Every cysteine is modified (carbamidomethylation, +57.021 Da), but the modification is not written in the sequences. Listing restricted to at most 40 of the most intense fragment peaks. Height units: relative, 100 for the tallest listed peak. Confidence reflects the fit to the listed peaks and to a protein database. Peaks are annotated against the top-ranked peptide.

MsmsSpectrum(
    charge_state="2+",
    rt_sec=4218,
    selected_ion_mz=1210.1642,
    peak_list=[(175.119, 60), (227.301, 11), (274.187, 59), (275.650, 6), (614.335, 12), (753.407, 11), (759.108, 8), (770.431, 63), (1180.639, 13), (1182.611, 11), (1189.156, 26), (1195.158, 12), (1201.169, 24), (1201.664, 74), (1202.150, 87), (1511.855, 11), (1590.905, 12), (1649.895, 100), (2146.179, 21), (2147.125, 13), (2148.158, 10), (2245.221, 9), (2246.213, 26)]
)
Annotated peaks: y1 175.12; y2 274.19; b5 614.34; b6-NH3 753.41; b6 770.43; precursor-H2O++ 1201.17; precursor-NH3++ 1201.66; b14 1590.91; y15 1649.90; b19 2146.18; b20 2245.22
Proposed sequence: LLSHYRPPVPIVAFSPNQEVR
How sure: 90%
Calculated monoisotopic mass: 2418.3172 Da; Mass error: -1.4 ppm; Protein: Pyruvate kinase (pyk, Q1CYU9); Position in protein: 390-410; Organism: Myxococcus xanthus; Residues the ladder does not order: L1-Y5, P7-F14, S15-E19

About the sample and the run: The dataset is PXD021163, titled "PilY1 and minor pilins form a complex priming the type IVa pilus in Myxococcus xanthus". Species of origin: Myxococcus xanthus DK 1622. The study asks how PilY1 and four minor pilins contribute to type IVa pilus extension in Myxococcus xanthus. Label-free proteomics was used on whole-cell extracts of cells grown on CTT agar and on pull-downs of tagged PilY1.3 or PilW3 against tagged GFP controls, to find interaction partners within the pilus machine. Conditions of this sample: strain: DK1622 derivative. Digestion: trypsin. Analysis was carried out on Q Exactive.